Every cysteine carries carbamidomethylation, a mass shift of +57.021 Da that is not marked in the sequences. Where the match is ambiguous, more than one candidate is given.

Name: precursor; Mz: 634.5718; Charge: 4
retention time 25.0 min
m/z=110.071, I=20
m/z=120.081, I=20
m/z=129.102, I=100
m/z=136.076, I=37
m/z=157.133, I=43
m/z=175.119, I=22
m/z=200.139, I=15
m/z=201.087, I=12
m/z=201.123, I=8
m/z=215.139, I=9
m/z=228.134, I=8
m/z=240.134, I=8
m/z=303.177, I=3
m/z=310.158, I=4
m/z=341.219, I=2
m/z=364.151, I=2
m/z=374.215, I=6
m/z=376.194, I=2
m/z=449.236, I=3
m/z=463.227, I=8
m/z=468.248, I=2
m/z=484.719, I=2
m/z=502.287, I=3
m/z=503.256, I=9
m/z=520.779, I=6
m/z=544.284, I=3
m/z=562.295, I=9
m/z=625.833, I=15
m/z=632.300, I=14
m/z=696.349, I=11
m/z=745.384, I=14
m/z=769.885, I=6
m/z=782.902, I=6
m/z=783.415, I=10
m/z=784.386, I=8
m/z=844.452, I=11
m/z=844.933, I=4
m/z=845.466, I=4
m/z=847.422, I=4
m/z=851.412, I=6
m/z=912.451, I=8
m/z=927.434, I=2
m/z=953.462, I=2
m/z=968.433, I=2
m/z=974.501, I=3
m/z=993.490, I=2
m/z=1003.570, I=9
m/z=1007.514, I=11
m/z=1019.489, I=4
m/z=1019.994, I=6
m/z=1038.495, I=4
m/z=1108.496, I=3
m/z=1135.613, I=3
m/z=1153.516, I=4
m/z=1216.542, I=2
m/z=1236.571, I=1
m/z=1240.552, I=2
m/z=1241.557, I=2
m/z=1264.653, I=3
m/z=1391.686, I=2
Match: AINAKDQTEATQEKYVLEEAQR
Conf.: secure, 99%
Lower-ranked matches: none
Monoisotopic mass: 2534.2613 Da
Intensity explained: 37%
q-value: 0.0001
Protein: Oxysterol-binding protein-related protein 8 (OSBPL8, Q9BZF1)
Location: 693-714
Taxon: Homo sapiens
Marked peaks: [(175.119, "y1"), (303.177, "y2"), (374.215, "y3"), (503.256, "y4"), (632.300, "y5"), (745.384, "y6"), (844.452, "y7"), (1007.514, "y8"), (1135.613, "y9"), (1264.653, "y10"), (782.902, "y13++"), (847.422, "y14++"), (1019.489, "y17++"), (784.386, "y20+++"), (953.462, "b9-H2O"), (157.133, "a2"), (136.076, "immonium Y"), (1019.994, "y17++ M+1")]

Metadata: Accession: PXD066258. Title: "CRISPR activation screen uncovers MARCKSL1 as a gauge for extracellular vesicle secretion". Sample origin: Homo sapiens. Proteins were subjected to digestion with trypsin. Ions fragmented via HCD.